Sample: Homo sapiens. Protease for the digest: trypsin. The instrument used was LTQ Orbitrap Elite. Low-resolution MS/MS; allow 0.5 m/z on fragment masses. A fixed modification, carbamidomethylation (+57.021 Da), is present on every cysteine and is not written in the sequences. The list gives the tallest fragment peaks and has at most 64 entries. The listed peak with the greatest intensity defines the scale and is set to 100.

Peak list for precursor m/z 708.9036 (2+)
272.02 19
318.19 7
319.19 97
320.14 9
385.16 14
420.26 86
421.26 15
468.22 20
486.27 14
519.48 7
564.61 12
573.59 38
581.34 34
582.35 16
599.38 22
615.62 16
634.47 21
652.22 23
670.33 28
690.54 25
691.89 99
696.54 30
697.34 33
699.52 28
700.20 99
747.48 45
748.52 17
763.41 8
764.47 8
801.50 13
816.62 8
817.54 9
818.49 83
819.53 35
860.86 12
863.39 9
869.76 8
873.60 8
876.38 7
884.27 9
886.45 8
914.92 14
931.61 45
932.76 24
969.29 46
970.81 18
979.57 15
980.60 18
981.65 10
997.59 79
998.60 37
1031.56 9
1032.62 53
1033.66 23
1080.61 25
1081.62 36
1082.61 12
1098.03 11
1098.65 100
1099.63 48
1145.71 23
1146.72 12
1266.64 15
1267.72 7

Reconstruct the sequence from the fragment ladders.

Precursor neutral mass is 1415.793 Da (m/z 708.9036, charge state 2+).

We read the y series from the C-terminus, starting from water plus a proton (19.018):
y? 319.19: +300.17 = maybe H + Y, or N + W; order not shown
y? 420.26: +101.07 = T
y? 519.48: +99.22 = V
y? 747.48: +228.00 = maybe D + L/I, or E + V, or M + P, or N + N; order not shown
y? 818.49: +71.01 = A
y? 931.61: +113.12 = L/I
y? 1032.62: +101.01 = T
y? 1145.71: +113.09 = L/I
What is left from the last y ion to MH+: 271.09 = maybe D + R; order not shown

Stepping through the b ions from the N-terminus, beginning from a proton (1.007):
b? 272.02: +271.01 = maybe D + R; order not shown
b? 385.16: +113.14 = L/I
b? 486.27: +101.11 = T
b? 599.38: +113.11 = L/I
b? 670.33: +70.95 = A
b? 997.59: +327.26 = a stretch of undetermined residues
b? 1098.65: +101.06 = T
b? 1266.64: +167.99 = maybe A + P; order not shown
Difference between MH+ less water and the last b ion: 132.15 = a stretch of undetermined residues

Putting the steps together: <271.01>LTLA<228.00>VT<167.99><132.15>. This is not a full sequence. Mass does not tell L from I, so L stands for either.

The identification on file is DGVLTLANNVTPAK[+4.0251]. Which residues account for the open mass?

271.01: DGV, 271.117 by calculation
228.00: NN, 228.086 by calculation
167.99: PA, 168.090 by calculation
132.15: K[+4.0251], 132.120 by calculation
Its calculated mass is 1415.792 Da, and the precursor gives 1415.793.

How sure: very high
Identified fragments: b3 (272.02), y3 (319.19), b4 (385.16), y4 (420.26), y4 iso1 (421.26), b5-H2O (468.22), b5 (486.27), y5 (519.48), y11++ (573.59), b6-H2O (581.34), b6-H2O iso1 (582.35), b6 (599.38), b7 (670.33), p-H2O++ (700.20), y7 (747.48), y7 iso1 (748.52), y8-NH3 (801.50), y8 (818.49), y8 iso1 (819.53), y9 (931.61), y9 iso1 (932.76), b10-H2O (979.57), b10-NH3 (980.60), b10-NH3 iso1 (981.65), b10 (997.59), b10 iso1 (998.60), y10 (1032.62), y10 iso1 (1033.66), b11-H2O (1080.61), b11-NH3 (1081.62), b11-NH3 iso1 (1082.61), b11 (1098.65), b11 iso1 (1099.63), y11 (1145.71), y11 iso1 (1146.72), b13 (1266.64), b13 iso1 (1267.72)